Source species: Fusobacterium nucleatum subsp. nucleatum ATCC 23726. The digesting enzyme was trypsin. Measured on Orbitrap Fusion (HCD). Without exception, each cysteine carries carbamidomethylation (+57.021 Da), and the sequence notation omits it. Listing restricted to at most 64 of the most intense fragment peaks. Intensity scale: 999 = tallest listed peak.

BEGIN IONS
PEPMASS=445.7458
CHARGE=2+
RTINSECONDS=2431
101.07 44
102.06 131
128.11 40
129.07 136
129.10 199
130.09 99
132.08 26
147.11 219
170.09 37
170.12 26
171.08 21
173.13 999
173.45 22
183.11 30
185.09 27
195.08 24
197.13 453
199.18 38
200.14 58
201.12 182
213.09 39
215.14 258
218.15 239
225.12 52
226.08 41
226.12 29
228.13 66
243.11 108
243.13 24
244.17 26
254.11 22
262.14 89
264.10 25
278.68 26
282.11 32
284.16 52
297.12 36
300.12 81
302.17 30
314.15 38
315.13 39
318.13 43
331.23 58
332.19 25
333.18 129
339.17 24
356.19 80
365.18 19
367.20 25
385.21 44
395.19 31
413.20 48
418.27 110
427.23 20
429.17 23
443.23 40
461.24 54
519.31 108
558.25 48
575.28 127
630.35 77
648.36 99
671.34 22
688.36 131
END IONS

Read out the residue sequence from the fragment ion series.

Neutral precursor mass: 889.477 Da, from m/z 445.7458 at charge 2+.

From a start of water plus a proton (19.018), the y ions read from the C-terminal end:
y1 147.11: +128.09 = K
y2 218.15: +71.04 = A
y3 331.23: +113.08 = L/I
y4 418.27: +87.04 = S
y5 519.31: +101.04 = T
y6 648.36: +129.05 = E
Gap from the last y ion to MH+: 242.12 = a gap that may be E + L/I, or K + N (this step gives no order)

Combined: [gap 242.12]ETSLAK. These steps give only the mass of each gap. L = Leu or Ile.

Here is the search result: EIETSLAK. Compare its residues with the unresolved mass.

242.12 Da is EI, whose residues add up to 242.127.
Its calculated mass is 889.476 Da, and the precursor gives 889.477.

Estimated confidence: 99%
Assignments: 102.06 = a1 | 129.10 = y1-H2O | 130.09 = y1-NH3 | 147.11 = y1 | 200.14 = y2-H2O | 201.12 = y2-NH3 | 215.14 = a2 | 218.15 = y2 | 225.12 = b2-H2O | 243.13 = b2 | 284.16 = internal-TSL-H2O | 300.12 = internal-ETS-H2O | 302.17 = internal-TSL | 318.13 = internal-ETS | 331.23 = y3 | 418.27 = y4 | 519.31 = y5 | 630.35 = y6-H2O | 648.36 = y6
Likely also present: SLLNQADK (2+, m/z 444.74): 262.14 = y2 | 333.18 = y3 | 461.24 = y4 | 575.28 = y5 | 688.36 = y6